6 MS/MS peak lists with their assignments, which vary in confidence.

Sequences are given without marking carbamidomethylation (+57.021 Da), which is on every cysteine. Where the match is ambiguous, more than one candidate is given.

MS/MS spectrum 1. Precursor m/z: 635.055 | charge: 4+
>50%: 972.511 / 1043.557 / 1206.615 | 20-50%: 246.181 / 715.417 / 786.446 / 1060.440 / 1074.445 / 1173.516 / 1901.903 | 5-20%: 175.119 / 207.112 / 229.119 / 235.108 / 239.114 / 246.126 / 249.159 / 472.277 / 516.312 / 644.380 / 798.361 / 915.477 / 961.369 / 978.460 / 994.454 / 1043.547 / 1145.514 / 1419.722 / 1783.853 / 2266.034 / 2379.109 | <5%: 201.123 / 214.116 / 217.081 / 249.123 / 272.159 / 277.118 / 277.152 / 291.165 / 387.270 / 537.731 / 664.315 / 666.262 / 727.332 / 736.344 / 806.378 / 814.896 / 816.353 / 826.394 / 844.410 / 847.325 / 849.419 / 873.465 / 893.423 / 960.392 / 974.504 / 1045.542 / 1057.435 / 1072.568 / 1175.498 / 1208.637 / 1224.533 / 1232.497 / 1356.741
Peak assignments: 246.181 y2, 472.277 y4, 715.417 y6, 786.446 y7, 972.511 y9, 1043.547 y10, 1206.615 y11, 1419.722 y14, 849.419 y16^2+, 2266.034 y21, 2379.109 y22, 272.159 b3, 1175.498 b11, 201.123 internal EV-CO, 207.112 internal YA-CO, 229.119 internal EV, 235.108 internal YA, 239.114 internal TH
Rank 1: SAINETHSN[+0.9840]YGGVYAGEASRPEVK
ID confidence: low, 55%
Other possibilities: SAIN[+0.9840]ETHSNYGGVYAGEASRPEVK - very low, 35%
The fragments leave the site open.

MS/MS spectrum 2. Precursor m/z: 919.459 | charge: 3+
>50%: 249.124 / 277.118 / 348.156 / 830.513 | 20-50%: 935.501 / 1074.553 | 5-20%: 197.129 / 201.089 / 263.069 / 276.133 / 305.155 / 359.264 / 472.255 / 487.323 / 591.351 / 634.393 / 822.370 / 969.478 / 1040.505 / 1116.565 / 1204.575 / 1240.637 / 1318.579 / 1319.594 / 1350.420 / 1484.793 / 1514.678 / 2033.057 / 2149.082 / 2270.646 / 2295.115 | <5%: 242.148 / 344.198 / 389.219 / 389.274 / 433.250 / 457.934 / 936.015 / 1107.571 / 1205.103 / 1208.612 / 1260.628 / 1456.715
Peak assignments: 359.264 y3, 487.323 y4, 634.393 y5, 830.513 y7, 1484.793 y13, 935.501 y17^2+, 2033.057 y18, 1074.553 y19^2+, 2295.115 y20, 277.118 b2, 348.156 b3, 822.370 b7-CH4SO, 249.124 a2, 197.129 internal PV, 242.148 internal QL, 263.069 internal M[+15.9949]D, 276.133 internal FQ, 344.198 internal PVF, 389.219 internal FQL, 472.255 internal PVFQ
Rank 1: FEALM[+15.9949]DYASARPEIAEDPVFQLVK selected as M+1
ID confidence: fairly high, 90%
Other possibilities: none

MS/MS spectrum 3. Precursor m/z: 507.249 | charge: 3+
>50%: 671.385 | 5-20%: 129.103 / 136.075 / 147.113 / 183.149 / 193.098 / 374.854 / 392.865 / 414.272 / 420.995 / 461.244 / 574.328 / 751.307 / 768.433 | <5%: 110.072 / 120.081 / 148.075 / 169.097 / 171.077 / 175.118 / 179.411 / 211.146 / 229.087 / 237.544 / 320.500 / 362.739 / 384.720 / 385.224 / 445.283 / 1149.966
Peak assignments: 175.118 y1, 461.244 y4, 574.328 y5, 671.385 y6, 768.433 y7, 384.720 y7^2+, 751.307 b6, 385.224 y7^2+ iso1
Rank 1: M[+15.9949]KLDCSPPLTNAR selected as M+1
ID confidence: fairly high, 85%
Other possibilities: none

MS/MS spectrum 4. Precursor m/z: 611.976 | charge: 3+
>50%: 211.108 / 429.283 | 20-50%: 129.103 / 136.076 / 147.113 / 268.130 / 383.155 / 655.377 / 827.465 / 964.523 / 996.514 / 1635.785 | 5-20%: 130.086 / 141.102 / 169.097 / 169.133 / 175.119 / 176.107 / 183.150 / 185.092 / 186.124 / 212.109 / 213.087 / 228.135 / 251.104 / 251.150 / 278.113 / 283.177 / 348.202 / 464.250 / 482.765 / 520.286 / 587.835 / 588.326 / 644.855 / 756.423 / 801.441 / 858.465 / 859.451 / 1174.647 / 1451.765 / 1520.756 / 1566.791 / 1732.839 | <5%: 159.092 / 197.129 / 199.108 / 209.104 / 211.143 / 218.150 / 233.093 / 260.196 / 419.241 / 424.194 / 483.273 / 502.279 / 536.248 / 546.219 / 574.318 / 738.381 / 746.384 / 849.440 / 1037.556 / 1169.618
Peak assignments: 147.113 y1, 429.283 y4, 655.377 y6, 756.423 y7, 827.465 y8, 964.523 y9, 482.765 y9^2+, 587.835 y11^2+, 644.855 y12^2+, 1451.765 y13, 1566.791 y14, 211.108 b2, 268.130 b3, 383.155 b4, 546.219 b5, 129.103 y1-H2O, 130.086 y1-NH3, 251.104 b3-NH3, 183.150 internal PL-CO, 186.124 internal GK, 199.108 internal TP, 209.104 internal HA, 211.143 internal PL, 251.150 internal LH, 278.113 internal YN, 283.177 internal PGK, 348.202 internal PLH, 419.241 internal PLHA, 520.286 internal PLHAT, 136.076 imm Y
Rank 1: LN[-17.0265]GDYNPLHATPEPGKK
ID confidence: medium, 70%
Other possibilities: none

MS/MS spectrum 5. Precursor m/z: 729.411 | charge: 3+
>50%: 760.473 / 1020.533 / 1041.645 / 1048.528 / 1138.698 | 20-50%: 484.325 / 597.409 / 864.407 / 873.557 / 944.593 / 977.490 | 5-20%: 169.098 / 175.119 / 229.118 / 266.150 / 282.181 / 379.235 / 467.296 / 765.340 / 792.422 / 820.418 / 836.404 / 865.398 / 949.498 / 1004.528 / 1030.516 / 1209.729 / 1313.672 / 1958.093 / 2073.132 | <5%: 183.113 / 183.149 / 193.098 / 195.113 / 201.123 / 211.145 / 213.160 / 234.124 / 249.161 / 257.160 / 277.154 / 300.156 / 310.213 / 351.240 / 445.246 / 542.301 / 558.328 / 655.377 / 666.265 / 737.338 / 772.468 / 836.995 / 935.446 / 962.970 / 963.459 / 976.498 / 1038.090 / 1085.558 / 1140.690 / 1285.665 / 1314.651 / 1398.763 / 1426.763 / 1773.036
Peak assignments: 175.119 y1, 484.325 y4, 597.409 y5, 760.473 y6, 873.557 y7, 944.593 y8, 1041.645 y9, 1138.698 y10, 1209.729 y11, 1773.036 y16, 1958.093 y18, 2073.132 y19, 229.118 b2, 300.156 b3, 666.265 b6, 765.340 b7, 864.407 b8, 977.490 b9, 1048.528 b10, 1313.672 b13, 1426.763 b14, 257.160 y2-NH3, 467.296 y4-NH3, 1030.516 b10-H2O, 201.123 a2, 949.498 a9, 1020.533 a10, 1398.763 a14, 169.098 internal AP, 183.149 internal LP-CO, 195.113 internal PP, 211.145 internal LP, 213.160 internal VI, 249.161 internal LY-CO, 266.150 internal APP, 277.154 internal LY, 282.181 internal IAP, 310.213 internal PLV, 379.235 internal IAPP, 445.246 internal PALY, 542.301 internal PPALY, 558.328 internal PALYL, 655.377 internal PPALYL
Rank 1: LDANTEVVIAPPALYLPLVR with a sodium ion in place of a proton (+21.982 Da) (unlocalised)
ID confidence: fairly high, 90%
Other possibilities: none

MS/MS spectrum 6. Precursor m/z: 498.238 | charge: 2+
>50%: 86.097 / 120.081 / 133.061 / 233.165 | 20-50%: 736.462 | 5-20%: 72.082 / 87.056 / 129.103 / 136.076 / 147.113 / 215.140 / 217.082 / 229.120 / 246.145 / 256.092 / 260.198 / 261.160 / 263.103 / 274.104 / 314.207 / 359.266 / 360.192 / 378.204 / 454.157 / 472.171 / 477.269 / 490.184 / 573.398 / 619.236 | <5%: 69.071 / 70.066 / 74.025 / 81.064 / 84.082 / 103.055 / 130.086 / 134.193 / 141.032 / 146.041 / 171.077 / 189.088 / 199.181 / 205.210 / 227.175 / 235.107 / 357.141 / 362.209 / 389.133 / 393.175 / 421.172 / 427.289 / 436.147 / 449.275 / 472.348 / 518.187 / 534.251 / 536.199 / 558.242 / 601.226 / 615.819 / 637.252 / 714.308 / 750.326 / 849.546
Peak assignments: 133.061 y1, 246.145 y2, 217.082 b2, 274.104 b3, 637.252 b6, 750.326 b7, 229.120 y2-NH3, 256.092 b3-H2O, 357.141 b4-H2O, 472.171 b5-H2O, 619.236 b6-H2O, 189.088 a2, 199.181 internal LI-CO, 227.175 internal LI, 233.165 internal FL-CO, 235.107 internal DF-CO, 261.160 internal FL, 263.103 internal DF, 389.133 internal DGTD, 421.172 internal GTDF, 86.097 imm L/I, 87.056 imm N, 120.081 imm F
Rank 1: TDGTDFLIN
ID confidence: high, 99%
Other possibilities: none

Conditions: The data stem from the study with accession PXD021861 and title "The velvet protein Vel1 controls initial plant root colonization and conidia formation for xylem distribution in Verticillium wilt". The analysed material came from Verticillium dahliae JR2. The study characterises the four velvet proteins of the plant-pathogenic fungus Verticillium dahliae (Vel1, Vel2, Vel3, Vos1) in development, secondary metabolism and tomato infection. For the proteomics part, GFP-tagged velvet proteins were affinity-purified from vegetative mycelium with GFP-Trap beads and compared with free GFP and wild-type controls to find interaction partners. Peptides were produced with trypsin as the protease. Recorded on Q Exactive HF. Fragment m/z values are singly charged equivalents where a charge could be assigned, and as recorded otherwise.